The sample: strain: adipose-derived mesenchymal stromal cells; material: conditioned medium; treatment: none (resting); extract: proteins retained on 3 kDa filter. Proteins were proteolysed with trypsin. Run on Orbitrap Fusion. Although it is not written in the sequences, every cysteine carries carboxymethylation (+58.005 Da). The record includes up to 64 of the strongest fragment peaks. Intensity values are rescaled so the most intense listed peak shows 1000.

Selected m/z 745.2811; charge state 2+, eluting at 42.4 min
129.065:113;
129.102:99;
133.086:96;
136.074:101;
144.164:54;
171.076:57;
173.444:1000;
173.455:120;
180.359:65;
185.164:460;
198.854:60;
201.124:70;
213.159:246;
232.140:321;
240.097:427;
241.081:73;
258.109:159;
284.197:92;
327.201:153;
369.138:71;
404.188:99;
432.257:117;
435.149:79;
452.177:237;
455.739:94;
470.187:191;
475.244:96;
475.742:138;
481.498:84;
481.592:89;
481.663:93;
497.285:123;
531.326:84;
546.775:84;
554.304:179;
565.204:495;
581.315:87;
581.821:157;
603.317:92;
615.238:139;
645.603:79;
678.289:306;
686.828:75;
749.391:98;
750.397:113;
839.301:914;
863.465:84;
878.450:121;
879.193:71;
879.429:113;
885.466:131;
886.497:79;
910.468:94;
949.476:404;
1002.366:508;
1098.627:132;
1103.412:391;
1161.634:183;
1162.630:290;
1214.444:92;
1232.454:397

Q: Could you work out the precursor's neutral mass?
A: By the relation M = (m/z − 1.00728) × 2, M is 1488.548 Da.

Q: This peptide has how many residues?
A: A total of 12 residues.

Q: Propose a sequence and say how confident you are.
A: EQETYCICGN(+0.98)GR [almost certain]

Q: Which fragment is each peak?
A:
232.140,y2
404.188,y4
565.204,y5
678.289,y6
839.301,y7
1002.366,y8
1103.412,y9
1232.454,y10
258.109,b2
1214.444,y10-18
240.097,b2-18
241.081,b2-17
369.138,b3-18
470.187,b4-18
136.074,imm. Y

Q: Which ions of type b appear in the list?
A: b2.

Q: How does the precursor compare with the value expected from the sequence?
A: Calculated m/z 745.2821 implies an error of -1.4 ppm.

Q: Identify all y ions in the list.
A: y2, y4, y5, y6, y7, y8, y9 and y10.

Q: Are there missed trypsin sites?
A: No missed cleavages.